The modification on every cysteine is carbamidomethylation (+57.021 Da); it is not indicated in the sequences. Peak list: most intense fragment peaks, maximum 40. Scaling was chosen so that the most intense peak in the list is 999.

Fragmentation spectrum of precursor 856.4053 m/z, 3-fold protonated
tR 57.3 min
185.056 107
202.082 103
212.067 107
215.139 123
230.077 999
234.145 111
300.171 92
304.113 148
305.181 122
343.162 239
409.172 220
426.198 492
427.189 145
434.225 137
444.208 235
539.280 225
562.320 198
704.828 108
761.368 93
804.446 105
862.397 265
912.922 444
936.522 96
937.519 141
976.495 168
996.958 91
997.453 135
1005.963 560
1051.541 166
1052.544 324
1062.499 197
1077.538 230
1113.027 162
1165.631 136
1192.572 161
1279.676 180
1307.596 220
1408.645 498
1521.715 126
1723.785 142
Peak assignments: [(234.145, "y2"), (1077.538, "y10"), (539.280, "y10^2+"), (1192.572, "y11"), (1307.596, "y12"), (1408.645, "y13"), (704.828, "y13^2+"), (1521.715, "y14"), (761.368, "y14^2+"), (1723.785, "y16"), (862.397, "y16^2+"), (912.922, "y17^2+"), (1005.963, "y18^2+"), (1062.499, "y19^2+"), (1113.027, "y20^2+"), (230.077, "b2"), (343.162, "b3"), (444.208, "b4"), (996.958, "y18-H2O^2+"), (997.453, "y18-NH3^2+"), (212.067, "b2-H2O"), (426.198, "b4-H2O"), (202.082, "a2"), (215.139, "internal-LT"), (300.171, "internal-LW"), (304.113, "internal-TSD")]
Suggested sequence: DNLTLWTSDITDDAGDEIKETSK (99%)
Modifications: none
Chemical formula: C108H171N27O45
Calculated monoisotopic mass: 2566.1922 Da
Matched intensity: 74%
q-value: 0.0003

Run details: The proteins had been digested by trypsin. Data acquired on Q Exactive HF.